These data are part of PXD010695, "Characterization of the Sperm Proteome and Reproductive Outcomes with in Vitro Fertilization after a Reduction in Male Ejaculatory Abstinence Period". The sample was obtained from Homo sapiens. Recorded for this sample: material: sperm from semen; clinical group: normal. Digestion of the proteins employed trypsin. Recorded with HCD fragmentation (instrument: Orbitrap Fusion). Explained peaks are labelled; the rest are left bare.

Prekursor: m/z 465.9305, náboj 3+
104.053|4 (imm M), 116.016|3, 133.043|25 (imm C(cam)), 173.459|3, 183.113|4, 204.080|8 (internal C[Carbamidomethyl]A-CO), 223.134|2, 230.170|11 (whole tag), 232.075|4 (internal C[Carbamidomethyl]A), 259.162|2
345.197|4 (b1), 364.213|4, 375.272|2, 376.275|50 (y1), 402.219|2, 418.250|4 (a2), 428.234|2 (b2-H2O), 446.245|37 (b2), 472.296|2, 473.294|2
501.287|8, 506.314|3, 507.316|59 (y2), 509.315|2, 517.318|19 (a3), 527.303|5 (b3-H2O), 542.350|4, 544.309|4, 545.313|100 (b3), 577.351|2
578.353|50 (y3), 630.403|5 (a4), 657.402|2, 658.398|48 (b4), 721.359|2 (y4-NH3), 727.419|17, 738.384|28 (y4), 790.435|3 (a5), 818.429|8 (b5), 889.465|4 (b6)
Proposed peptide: [TMT6plex]-DTVIC[Carbamidomethyl]AMK[TMT6plex]
Reliability: almost certain, 99%
Molecular formula: C54[13C]8H108N12[15N]2O17S2; Theoretical neutral mass: 1394.7667 Da; Precursor error: +2.1 ppm; Bond coverage: 7 of 7; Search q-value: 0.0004; Taxon: Homo sapiens; Observed mass: 1394.770 Da; Residues the ladder does not order: none